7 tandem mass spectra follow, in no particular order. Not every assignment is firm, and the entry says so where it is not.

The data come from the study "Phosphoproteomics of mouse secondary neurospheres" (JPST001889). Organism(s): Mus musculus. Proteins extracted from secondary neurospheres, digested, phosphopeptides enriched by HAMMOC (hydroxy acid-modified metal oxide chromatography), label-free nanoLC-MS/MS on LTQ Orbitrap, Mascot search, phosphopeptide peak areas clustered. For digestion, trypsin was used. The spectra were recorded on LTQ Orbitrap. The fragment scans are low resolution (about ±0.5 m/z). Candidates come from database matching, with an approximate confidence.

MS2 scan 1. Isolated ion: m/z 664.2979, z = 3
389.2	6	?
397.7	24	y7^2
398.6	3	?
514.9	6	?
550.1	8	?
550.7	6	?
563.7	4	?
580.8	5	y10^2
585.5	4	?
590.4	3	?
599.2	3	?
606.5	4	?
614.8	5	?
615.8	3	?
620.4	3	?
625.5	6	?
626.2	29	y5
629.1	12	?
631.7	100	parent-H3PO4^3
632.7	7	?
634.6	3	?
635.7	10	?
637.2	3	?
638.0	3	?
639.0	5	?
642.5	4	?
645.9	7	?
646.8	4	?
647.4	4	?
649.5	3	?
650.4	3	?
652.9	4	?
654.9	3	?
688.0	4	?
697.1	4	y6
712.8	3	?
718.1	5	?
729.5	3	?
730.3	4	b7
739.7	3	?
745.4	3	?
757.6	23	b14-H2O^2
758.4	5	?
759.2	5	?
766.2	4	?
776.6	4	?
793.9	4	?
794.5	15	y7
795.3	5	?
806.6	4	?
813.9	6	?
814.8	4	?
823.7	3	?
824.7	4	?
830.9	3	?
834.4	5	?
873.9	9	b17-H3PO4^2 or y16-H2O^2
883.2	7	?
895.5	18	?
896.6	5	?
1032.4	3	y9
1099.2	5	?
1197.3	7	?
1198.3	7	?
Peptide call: ILDTSSLTQS(+79.97)APAS(+79.97)PTNK (50%); or ILDTSSLT(+79.97)QSAPAS(+79.97)PTNK (25%)
The site of the modification is ambiguous.

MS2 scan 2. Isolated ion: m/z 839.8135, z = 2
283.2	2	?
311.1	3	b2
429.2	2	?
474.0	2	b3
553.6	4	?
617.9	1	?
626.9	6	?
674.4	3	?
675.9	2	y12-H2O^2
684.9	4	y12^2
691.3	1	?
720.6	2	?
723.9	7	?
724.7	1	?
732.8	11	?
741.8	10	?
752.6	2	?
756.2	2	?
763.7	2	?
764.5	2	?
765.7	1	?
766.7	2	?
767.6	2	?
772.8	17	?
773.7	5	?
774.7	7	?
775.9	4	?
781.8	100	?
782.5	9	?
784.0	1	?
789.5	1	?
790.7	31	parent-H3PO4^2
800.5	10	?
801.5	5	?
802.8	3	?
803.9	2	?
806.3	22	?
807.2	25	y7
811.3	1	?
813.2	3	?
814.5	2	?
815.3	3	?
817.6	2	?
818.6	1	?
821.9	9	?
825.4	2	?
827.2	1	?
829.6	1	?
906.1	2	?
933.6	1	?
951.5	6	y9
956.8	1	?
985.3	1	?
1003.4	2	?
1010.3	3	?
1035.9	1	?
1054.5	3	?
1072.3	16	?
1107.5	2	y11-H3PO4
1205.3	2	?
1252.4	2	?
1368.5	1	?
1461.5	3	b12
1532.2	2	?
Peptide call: FYYSS(+79.97)GSSS(+79.97)PTHAK (35%); or FYYS(+79.97)SGSSS(+79.97)PTHAK (25%); or FYYSSGSS(+79.97)S(+79.97)PTHAK (10%); or FYYSSGS(+79.97)SS(+79.97)PTHAK (10%)
The site of the modification is ambiguous.

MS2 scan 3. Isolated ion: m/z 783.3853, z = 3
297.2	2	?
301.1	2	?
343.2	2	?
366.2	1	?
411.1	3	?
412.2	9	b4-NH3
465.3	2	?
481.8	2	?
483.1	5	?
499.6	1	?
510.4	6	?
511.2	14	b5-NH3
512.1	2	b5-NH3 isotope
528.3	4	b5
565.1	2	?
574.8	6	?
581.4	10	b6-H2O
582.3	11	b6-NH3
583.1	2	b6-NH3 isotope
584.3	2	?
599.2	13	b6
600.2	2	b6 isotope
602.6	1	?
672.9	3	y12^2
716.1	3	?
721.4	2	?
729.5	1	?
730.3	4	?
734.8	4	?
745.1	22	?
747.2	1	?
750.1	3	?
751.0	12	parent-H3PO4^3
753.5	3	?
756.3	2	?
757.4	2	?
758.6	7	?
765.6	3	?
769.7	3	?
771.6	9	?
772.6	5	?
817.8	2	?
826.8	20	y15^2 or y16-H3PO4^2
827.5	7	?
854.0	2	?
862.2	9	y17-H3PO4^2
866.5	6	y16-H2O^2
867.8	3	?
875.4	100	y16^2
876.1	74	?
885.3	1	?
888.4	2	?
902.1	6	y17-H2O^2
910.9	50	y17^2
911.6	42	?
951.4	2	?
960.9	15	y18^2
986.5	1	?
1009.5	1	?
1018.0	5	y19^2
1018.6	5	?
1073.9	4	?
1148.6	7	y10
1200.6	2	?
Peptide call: QGQDVAPPPNPVPQRTS(+79.97)PTGPK (75%); or QGQDVAPPPNPVPQRT(+79.97)SPTGPK (5%); or QGQDVAPPPNPVPQRTSPT(+79.97)GPK (5%)
The site of the modification is ambiguous.

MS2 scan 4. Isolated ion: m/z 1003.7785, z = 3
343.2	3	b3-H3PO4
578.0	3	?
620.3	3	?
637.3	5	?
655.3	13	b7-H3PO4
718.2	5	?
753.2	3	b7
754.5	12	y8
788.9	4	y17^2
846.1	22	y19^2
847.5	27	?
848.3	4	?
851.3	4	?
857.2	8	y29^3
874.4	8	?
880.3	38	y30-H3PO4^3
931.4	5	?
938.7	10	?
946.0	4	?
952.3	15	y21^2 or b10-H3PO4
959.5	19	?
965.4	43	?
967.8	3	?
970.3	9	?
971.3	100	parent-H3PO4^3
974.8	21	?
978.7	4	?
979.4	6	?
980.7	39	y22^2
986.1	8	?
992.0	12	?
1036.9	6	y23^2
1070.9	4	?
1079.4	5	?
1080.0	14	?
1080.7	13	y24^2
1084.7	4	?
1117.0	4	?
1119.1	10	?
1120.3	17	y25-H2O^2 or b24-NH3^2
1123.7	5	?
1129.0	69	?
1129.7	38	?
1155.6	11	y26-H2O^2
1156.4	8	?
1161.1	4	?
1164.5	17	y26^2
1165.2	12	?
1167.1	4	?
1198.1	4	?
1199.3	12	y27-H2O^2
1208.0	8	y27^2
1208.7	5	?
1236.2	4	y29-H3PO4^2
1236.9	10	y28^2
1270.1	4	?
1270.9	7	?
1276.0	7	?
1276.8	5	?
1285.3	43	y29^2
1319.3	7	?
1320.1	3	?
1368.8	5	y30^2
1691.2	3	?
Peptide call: C(+57.02)LS(+79.97)PGSAPSLGPDGGGGGSGLRAS(+79.97)PGPGELGK (60%); or C(+57.02)LS(+79.97)PGSAPSLGPDGGGGGS(+79.97)GLRASPGPGELGK (40%)
The site of the modification is ambiguous.

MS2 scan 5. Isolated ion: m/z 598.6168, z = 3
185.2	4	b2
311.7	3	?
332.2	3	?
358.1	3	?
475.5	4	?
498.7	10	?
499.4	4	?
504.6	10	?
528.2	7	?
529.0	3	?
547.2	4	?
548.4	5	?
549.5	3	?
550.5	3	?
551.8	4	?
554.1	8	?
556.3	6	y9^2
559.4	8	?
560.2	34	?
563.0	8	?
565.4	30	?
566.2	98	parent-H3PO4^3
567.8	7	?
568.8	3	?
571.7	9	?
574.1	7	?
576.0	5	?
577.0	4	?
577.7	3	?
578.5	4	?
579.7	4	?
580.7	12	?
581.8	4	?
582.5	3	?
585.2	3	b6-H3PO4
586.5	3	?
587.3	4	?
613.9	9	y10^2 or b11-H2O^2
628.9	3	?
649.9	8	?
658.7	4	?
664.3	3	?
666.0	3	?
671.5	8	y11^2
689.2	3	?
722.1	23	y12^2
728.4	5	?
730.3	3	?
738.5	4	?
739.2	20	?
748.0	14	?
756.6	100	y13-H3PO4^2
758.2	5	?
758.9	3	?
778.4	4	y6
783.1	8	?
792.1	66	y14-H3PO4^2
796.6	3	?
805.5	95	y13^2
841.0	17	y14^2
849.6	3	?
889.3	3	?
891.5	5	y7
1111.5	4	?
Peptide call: LAS(+79.97)TDDGYIDLQFKK (85%); or LAST(+79.97)DDGYIDLQFKK (15%)
The site of the modification is ambiguous.

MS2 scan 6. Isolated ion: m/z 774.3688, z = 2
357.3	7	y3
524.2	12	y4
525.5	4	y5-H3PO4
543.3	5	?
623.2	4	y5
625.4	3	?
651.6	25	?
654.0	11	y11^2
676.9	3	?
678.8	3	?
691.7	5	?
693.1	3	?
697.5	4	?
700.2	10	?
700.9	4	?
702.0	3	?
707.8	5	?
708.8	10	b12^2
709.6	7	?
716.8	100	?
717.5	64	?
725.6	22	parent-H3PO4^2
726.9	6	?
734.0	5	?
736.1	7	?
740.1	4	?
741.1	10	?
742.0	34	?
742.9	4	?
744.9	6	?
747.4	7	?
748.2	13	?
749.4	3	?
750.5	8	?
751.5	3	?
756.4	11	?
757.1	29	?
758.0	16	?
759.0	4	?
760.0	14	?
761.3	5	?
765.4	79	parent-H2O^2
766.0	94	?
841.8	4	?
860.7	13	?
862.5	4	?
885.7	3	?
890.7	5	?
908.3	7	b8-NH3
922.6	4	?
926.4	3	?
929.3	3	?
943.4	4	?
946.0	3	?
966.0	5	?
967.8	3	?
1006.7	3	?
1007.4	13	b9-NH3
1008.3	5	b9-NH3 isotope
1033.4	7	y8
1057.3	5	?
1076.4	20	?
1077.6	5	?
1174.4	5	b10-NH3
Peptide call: QLGSEC(+57.02)LHVS(+79.97)PKI (99%)

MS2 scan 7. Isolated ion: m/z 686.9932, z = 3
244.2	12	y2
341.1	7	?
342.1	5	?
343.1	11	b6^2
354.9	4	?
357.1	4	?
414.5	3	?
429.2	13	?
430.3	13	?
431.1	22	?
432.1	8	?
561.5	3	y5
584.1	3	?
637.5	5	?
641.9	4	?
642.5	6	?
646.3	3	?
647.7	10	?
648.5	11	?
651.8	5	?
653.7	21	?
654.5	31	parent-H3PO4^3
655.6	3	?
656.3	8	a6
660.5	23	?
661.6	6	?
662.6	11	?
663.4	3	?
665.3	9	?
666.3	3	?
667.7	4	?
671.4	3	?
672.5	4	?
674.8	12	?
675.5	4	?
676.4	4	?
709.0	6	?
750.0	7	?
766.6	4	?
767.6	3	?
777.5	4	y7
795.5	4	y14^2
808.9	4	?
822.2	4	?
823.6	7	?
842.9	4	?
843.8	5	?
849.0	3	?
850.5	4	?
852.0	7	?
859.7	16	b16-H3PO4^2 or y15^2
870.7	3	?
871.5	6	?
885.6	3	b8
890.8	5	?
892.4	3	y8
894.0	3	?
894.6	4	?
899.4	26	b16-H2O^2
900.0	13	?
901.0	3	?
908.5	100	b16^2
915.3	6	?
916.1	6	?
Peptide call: KIVETINSDS(+79.97)DSEFGIPK (50%); or KIVETINS(+79.97)DSDSEFGIPK (30%); or KIVET(+79.97)INSDSDSEFGIPK (15%)
The site of the modification is ambiguous.